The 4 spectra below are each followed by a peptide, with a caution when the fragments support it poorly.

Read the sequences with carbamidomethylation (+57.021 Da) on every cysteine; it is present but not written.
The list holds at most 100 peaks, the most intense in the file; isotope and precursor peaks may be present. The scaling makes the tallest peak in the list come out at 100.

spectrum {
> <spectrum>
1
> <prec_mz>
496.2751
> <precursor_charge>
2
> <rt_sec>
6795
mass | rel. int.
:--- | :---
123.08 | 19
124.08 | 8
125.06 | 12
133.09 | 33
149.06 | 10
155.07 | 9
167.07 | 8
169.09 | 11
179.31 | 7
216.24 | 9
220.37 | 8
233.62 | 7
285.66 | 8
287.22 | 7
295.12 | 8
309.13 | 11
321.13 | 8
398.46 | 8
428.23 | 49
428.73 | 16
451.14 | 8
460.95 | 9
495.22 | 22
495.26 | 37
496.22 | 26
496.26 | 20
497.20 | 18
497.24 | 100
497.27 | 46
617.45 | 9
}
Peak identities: none
Proposed sequence: none found

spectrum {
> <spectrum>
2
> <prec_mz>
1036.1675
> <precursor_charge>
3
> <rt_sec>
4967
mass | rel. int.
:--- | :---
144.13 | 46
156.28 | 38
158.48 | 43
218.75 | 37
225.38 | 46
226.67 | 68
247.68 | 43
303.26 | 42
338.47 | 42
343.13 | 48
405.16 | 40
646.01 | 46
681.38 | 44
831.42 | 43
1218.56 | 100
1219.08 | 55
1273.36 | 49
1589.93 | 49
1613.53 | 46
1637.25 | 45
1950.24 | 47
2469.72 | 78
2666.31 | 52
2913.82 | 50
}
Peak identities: none
Proposed sequence: not identified

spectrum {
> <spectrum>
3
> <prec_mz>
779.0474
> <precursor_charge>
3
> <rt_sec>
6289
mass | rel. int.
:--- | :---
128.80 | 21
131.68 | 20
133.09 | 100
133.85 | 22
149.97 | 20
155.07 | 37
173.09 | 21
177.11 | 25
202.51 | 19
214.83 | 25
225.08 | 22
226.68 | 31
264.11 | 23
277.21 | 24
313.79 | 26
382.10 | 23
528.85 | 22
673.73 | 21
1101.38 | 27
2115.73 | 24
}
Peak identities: none
Proposed sequence: no reliable match

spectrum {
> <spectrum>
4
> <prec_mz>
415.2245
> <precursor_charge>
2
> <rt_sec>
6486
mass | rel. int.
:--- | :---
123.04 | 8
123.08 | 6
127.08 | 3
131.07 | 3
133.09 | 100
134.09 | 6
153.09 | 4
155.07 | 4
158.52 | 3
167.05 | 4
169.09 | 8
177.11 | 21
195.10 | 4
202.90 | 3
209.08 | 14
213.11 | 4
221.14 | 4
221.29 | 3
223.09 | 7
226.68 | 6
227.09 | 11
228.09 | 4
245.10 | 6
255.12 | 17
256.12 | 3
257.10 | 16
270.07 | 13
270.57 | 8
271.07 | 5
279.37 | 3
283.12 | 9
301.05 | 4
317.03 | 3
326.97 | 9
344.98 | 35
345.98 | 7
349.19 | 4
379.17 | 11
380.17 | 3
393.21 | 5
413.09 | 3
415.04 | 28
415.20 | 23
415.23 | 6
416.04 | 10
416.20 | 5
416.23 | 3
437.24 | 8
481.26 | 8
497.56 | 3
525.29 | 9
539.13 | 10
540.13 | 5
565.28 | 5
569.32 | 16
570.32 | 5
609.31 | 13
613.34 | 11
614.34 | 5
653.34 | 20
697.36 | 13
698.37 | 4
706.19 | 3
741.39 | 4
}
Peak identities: none
Proposed sequence: unidentified

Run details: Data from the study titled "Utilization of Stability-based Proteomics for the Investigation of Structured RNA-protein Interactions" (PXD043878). The sample analysed here came from Homo sapiens. Experimental condition: strain: LNCaP; material: nuclear lysate. Digested with trypsin. Spectra from Orbitrap Exploris 480, fragmentation method HCD.